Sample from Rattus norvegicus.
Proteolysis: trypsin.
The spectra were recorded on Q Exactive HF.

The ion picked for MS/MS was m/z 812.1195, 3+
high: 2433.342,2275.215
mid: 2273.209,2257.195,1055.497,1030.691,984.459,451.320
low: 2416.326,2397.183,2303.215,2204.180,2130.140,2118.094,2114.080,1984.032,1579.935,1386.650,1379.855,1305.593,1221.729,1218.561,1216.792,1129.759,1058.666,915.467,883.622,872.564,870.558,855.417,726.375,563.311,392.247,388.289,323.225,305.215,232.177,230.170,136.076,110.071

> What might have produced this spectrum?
{"[+304.2071]-SNGYEEAYSVFK[+304.2071]K[+304.2071]": "very strong, 99%"}

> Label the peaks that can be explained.
imm Y = 136.076, intact tag = 305.215, b(1) = 392.247, y(1) = 451.320, b(3) = 563.311, b(4) = 726.375, b(5) = 855.417, y(2) = 883.622, b(6) = 984.459, y(3) = 1030.691, b(7) = 1055.497, y(4) = 1129.759, y(5) = 1216.792, b(8) = 1218.561, b(9) = 1305.593, y(6) = 1379.855, b(10)-H2O = 1386.650, y(8) = 1579.935, b(12) = 1984.032

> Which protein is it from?
Platelet-activating factor acetylhydrolase IB subunit alpha (Pafah1b1, P63004), residues 21 to 33.

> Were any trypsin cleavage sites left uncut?
Missed cleavages: 1; C-terminal to K12.

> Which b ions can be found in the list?
b1, b3, b4, b5, b6, b7, b8, b9 and b12.

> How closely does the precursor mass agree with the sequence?
Expected m/z 812.1193; deviation +0.2 ppm.